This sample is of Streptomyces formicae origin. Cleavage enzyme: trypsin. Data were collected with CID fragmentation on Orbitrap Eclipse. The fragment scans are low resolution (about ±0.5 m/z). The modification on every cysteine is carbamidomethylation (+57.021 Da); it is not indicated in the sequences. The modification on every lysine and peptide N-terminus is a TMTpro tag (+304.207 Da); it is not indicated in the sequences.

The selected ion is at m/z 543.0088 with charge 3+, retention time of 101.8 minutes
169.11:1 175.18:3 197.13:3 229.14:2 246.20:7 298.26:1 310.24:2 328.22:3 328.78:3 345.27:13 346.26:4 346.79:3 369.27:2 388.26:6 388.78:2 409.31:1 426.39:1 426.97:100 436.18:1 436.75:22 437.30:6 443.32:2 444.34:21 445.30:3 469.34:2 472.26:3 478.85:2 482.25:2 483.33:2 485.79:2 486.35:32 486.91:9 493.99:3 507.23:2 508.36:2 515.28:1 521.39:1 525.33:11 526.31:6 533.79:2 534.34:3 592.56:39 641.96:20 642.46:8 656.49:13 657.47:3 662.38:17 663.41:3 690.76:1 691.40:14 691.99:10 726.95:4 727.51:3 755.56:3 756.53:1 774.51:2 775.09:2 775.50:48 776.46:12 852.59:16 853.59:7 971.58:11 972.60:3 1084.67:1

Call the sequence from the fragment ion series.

The precursor m/z of 543.0088 at charge 3+ translates to a neutral mass of 1626.005 Da.

Beginning at water plus a proton (19.018), read the y ions from the C-terminus:
y1 175.18: +156.16 = R
y2 246.20: +71.02 = A
y3 345.27: +99.07 = V
y4 444.34: +99.07 = V
y6 656.49: +212.15 = a gap (could be D + P, or L/I + V, in either order)
y7 755.56: +99.07 = V
y8 852.59: +97.03 = P
From the end of the y ladder to the whole peptide (MH+): 774.42 = residues not identified by this step

b series from the N-terminal end, starting value H+ (1.007):
b 662.38: +661.37 = residues not identified by this step
b 775.50: +113.12 = L/I
b 971.58: +196.08 = a gap (could be P + V, in either order)
b 1084.67: +113.09 = L/I

From b 1084.67, y 444.34 and the neutral mass: 99.01 = V

What the steps support is [661.37 Da]LPVLVVVAR; they leave the rest open. Leu and Ile weigh the same, so both are written L.

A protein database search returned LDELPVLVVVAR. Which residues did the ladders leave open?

Gap 661.37 -> (tmtpro)-LDE (661.361)
The whole peptide comes to 1626.004 Da, against 1626.005 measured.

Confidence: high, 99%
Identified fragments:
175.18 y(1)
246.20 y(2)
328.22 y(3)-NH3
328.78 y(6)++
345.27 y(3)
426.97 y(8)++
436.75 b(5)++
444.34 y(4)
445.30 y(4) isotope
486.35 b(6)++
525.33 y(5)-H2O
592.56 b(8)++
641.96 b(9)++
656.49 y(6)
657.47 y(6) isotope
662.38 b(3)
663.41 b(3) isotope
691.40 b(10)++
726.95 b(11)++
755.56 y(7)
756.53 y(7) isotope
775.50 b(4)
776.46 b(4) isotope
852.59 y(8)
853.59 y(8) isotope
971.58 b(6)
972.60 b(6) isotope
1084.67 b(7)